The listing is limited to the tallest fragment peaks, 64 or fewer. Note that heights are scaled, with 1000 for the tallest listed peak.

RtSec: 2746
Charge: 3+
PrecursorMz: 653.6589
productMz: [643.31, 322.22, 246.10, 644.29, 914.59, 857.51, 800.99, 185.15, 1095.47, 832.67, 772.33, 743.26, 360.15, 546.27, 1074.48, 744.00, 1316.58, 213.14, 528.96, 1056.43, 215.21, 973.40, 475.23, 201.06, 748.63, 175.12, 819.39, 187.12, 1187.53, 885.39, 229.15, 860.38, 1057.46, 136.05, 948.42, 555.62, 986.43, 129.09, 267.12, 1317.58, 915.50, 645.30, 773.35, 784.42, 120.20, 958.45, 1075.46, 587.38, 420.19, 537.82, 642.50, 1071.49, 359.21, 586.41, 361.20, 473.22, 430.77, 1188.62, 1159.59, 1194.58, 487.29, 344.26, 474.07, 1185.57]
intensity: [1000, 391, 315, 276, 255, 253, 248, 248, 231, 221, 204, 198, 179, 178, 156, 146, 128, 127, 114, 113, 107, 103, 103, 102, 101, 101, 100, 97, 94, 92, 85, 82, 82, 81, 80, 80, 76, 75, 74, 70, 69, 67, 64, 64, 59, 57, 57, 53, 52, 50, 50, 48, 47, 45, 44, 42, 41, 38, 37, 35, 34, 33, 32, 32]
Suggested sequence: MNIDTREITLEPADNAR, 0.99
Elemental formula: C80H135N25O30S | Theoretical neutral mass: 1957.9527 Da | Precursor error: +1.1 ppm | Explained intensity: 64% | Backbone bonds with an ion: 11 of 16
Peak identities: 175.12 (y(1)) | 246.10 (y(2) or b(2)) | 322.22 (y(6)^2) | 359.21 (b(3)) | 360.15 (y(3)) | 361.20 (y(3) 13C) | 430.77 (b(7)^2) | 475.23 (y(4)) | 487.29 (b(8)^2) | 537.82 (b(9)^2) | 546.27 (y(5)) | 643.31 (y(6)) | 644.29 (y(6) 13C) | 743.26 (y(13)^2 or b(13)^2) | 772.33 (y(7)) | 773.35 (y(7) 13C) | 800.99 (y(14)^2) | 857.51 (y(15)^2 or b(15)^2) | 860.38 (b(7)) | 885.39 (y(8)) | 914.59 (y(16)^2) | 973.40 (b(8)) | 986.43 (y(9)) | 1056.43 (b(9)-H2O) | 1057.46 (b(9)-H2O 13C) | 1074.48 (b(9)) | 1075.46 (b(9) 13C) | 1187.53 (b(10)) | 1188.62 (b(10) 13C) | 1316.58 (b(11)) | 1317.58 (b(11) 13C)

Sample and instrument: Digest: trypsin. Measured on Orbitrap Fusion (HCD). Low-resolution MS/MS; allow 0.5 m/z on fragment masses.